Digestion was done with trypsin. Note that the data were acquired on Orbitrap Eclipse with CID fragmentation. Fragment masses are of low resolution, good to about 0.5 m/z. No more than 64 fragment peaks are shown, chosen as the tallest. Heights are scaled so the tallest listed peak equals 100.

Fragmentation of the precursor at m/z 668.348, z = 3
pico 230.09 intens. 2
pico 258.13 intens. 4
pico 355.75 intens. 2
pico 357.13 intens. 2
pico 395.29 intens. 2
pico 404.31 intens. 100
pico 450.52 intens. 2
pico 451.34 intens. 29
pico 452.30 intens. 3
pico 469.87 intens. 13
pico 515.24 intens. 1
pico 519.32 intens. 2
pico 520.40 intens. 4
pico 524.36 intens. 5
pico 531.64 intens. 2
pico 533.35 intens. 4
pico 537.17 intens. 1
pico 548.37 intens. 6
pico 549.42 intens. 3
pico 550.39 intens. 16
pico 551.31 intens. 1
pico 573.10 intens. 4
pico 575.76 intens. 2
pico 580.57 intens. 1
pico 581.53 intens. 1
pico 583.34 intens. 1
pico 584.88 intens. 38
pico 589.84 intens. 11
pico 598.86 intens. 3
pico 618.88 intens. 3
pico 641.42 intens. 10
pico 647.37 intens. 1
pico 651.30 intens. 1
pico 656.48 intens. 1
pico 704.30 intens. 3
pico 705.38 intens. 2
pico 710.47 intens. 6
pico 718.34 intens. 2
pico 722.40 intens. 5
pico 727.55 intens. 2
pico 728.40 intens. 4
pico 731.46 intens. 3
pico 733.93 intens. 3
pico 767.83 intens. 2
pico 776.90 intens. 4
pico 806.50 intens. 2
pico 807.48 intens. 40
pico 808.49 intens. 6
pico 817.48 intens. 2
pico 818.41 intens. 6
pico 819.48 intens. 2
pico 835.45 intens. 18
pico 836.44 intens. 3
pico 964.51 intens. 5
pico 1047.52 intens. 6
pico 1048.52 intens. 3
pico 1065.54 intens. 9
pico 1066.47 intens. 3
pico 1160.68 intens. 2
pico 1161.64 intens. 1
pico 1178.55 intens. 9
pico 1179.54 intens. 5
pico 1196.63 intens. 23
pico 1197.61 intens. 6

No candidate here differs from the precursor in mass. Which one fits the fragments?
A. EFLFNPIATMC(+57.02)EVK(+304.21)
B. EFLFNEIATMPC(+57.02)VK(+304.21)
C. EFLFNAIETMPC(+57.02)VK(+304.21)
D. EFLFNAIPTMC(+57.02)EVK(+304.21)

C fits best. Counting the matched b and y ions gives 6 for A, 14 for B, 18 for C and 10 for D.

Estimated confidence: 99%
Identified fragments: 404.31 y4²⁺ | 807.48 y4 | 584.88 y7²⁺ | 451.34 y1 | 1196.63 b10 | 835.45 b7 | 550.39 y2 | 469.87 y5²⁺ | 589.84 b10-H2O²⁺ | 641.42 y8²⁺ | 1065.54 b9 | 1178.55 b10-H2O | 1047.52 b9-H2O | 1197.61 b10 iso1 | 710.47 y3 | 808.49 y4 iso1 | 818.41 b7-NH3 | 722.40 b6 | 524.36 b9-H2O²⁺ | 964.51 b8 | 776.90 b13²⁺ | 733.93 y10²⁺ | 836.44 b7 iso1 | 598.86 b10²⁺ | 704.30 b6-H2O | 452.30 y1 iso1 | 1066.47 b9 iso1 | 727.55 b12²⁺ | 819.48 b7-NH3 iso1 | 551.31 y2 iso1